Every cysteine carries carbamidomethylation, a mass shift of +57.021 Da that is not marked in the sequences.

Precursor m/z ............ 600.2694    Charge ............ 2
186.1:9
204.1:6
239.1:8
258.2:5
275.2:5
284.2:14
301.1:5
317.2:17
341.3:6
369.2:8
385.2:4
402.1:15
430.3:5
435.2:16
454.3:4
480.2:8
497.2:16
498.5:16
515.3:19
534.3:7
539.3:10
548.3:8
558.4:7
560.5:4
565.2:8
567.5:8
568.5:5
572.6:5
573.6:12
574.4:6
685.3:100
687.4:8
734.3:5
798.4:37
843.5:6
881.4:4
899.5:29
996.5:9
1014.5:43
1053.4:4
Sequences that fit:
* NADTLSYCQK (0.99)
Modified residues: only the fixed ones
Error: -3.8 ppm
Cleavages seen: 7 of 9
Order not shown by the fragments: N1-A2, S6-Y7
Fragment ions: 275.2 (y2), 435.2 (y3), 685.3 (y5), 798.4 (y6), 899.5 (y7), 1014.5 (y8), 186.1 (b2), 301.1 (b3), 402.1 (b4), 515.3 (b5), 1053.4 (b9), 258.2 (y2-NH3), 881.4 (y7-H2O), 996.5 (y8-H2O), 534.3 (y9-H2O^2+), 284.2 (b3-NH3), 385.2 (b4-NH3), 497.2 (b5-H2O)

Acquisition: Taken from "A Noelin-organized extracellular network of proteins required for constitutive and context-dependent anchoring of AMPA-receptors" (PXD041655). The study covers Mus musculus and Rattus norvegicus. Sample details: method: Orbitrap Elite, nanoLC-MS/MS, CID top-10, positive; genotype: wild type; treatment: affinity purification with anti-GluA1-4 antibody mix. Protein cleavage by trypsin. The method of fragmentation was CID. Low-resolution MS/MS; allow 0.5 m/z on fragment masses.